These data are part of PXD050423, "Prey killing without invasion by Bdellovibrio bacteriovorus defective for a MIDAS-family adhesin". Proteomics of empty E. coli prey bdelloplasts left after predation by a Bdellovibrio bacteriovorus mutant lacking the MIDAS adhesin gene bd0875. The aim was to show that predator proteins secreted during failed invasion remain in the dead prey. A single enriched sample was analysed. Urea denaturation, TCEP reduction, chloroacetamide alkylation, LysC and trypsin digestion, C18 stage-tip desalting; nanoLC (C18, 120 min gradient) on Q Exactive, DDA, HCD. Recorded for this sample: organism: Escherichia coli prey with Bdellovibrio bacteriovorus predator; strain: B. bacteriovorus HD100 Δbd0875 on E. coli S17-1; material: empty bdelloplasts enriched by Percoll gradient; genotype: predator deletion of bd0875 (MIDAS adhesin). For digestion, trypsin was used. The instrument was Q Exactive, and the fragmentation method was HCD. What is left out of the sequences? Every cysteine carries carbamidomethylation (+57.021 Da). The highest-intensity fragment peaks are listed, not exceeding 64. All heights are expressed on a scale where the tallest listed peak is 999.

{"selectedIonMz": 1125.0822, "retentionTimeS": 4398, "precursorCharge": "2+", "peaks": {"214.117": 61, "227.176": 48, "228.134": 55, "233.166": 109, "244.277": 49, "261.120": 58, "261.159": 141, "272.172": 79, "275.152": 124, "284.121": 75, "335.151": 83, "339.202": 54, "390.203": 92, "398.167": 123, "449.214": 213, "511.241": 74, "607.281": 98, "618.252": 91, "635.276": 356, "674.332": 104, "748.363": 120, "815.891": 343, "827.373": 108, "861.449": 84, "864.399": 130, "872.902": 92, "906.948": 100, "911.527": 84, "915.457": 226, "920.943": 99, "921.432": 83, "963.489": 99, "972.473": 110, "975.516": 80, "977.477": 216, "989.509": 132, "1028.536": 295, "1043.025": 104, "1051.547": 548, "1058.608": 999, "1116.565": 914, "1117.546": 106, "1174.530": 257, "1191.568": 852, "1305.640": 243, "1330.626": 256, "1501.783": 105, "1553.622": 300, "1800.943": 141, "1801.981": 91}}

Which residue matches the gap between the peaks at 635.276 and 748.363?
Measured gap 113.087 versus residue mass 113.084: a match to leucine or isoleucine (L/I).

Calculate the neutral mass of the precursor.
(m/z − 1.00728) × 2 = 2248.150 Da.

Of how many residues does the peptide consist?
19 residues.

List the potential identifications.
* RYEGEIIQSDRPGENILLF | high, 99%

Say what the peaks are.
1058.608 -> y(9); 1501.783 -> y(13); 1800.943 -> y(16); 449.214 -> b(3); 635.276 -> b(5); 748.363 -> b(6); 861.449 -> b(7); 989.509 -> b(8); 1191.568 -> b(10); 674.332 -> b(11)²⁺; 815.891 -> b(14)²⁺; 872.902 -> b(15)²⁺; 261.159 -> y(2)-H2O; 618.252 -> b(5)-NH3; 972.473 -> b(8)-NH3; 1174.530 -> b(10)-NH3; 1330.626 -> b(11)-NH3; 864.399 -> b(15)-NH3²⁺; 920.943 -> b(16)-NH3²⁺; 977.477 -> b(17)-NH3²⁺; 607.281 -> a(5); 1116.565 -> precursor-NH3²⁺; 227.176 -> internal II; 228.134 -> internal NI; 284.121 -> internal PGE; 398.167 -> internal PGEN

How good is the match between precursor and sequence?
The mass error is +0.5 ppm, as the calculated m/z is 1125.0817.

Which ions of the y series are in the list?
y9, y13 and y16.